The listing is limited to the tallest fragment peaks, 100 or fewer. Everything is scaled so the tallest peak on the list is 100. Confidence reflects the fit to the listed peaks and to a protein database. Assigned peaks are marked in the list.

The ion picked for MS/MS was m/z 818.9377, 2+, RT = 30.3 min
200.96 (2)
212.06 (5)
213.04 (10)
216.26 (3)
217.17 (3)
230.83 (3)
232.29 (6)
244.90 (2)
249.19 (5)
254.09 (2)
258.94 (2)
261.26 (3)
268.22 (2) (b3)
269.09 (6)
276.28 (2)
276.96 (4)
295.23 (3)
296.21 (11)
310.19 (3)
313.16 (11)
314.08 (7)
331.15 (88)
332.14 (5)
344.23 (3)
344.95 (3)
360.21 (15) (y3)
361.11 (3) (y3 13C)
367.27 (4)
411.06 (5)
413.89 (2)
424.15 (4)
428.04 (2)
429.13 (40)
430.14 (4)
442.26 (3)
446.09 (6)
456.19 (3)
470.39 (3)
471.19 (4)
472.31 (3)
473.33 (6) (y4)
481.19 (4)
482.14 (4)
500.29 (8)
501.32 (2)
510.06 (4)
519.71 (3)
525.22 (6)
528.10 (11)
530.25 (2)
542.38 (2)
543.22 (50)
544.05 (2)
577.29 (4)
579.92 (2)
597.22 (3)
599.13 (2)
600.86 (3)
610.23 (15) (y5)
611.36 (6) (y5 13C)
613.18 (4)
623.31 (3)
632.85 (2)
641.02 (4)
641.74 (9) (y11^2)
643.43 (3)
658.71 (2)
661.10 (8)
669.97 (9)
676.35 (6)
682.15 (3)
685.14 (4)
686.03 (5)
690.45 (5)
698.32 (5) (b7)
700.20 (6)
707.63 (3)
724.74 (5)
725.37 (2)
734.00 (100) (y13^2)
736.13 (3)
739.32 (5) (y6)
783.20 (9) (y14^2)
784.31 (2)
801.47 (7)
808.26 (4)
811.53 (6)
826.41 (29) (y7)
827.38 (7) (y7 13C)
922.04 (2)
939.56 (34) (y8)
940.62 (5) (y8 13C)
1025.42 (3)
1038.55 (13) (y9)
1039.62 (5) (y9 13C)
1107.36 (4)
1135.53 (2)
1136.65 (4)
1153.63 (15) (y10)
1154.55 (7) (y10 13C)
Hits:
1. AVPSEDVLSEHLGRK: 0.99
Matched intensity: 37%
Cleavages seen: 12 of 14
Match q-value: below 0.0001
Protein: DNA polymerase I (polA, O34996)
Position in protein: 440-454
Order not shown by the fragments: G13-K15

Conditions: Sampled organism(s): Bacillus subtilis subsp. subtilis NCIB 3610 = ATCC 6051 = DSM 10. Experimental condition: strain: NCIB 3610; material: pellicle biofilm cells; time: 28 h. The sample was digested using trypsin. Which fragmentation method? HCD. Low-resolution MS/MS; allow 0.5 m/z on fragment masses.